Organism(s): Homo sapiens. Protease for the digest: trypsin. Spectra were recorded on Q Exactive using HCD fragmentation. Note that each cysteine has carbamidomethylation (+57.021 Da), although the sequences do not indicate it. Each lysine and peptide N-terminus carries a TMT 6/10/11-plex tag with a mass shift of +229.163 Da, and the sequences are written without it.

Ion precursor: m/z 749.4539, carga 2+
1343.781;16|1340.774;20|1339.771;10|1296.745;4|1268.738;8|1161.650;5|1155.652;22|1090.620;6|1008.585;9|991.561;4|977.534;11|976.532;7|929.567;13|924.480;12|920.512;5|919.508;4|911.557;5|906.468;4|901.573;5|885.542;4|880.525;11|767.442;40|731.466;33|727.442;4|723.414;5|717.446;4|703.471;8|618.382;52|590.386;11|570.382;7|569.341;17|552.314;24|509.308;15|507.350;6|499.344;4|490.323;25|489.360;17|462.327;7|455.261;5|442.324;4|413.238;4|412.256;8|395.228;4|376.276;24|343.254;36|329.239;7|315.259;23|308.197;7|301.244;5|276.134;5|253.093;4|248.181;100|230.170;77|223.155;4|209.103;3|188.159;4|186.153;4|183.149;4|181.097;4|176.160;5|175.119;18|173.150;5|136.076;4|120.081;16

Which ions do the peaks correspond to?
175.119	y1
569.341	y5
767.442	y7
880.525	y8
1008.585	y9
1155.652	y10
343.254	b1
490.323	b2
618.382	b3
731.466	b4
929.567	b6
455.261	y4-NH3
552.314	y5-NH3
991.561	y9-NH3
911.557	b6-H2O
315.259	a1
462.327	a2
590.386	a3
703.471	a4
901.573	a6
276.134	int. FQ
308.197	int. PPL
395.228	int. PPLS
120.081	immonium F
230.170	tag ion

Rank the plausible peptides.
LFQLPTPPLSR (confidence 0.99)

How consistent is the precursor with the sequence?
Using the theoretical m/z of 749.4532, one obtains an error of +1.0 ppm.

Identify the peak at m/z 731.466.
At m/z 731.466: b4, corresponding to the first 4 residues (LFQL), charge 1+.

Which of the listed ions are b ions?
b1, b2, b3, b4 and b6.

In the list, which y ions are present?
y1, y5, y7, y8, y9 and y10.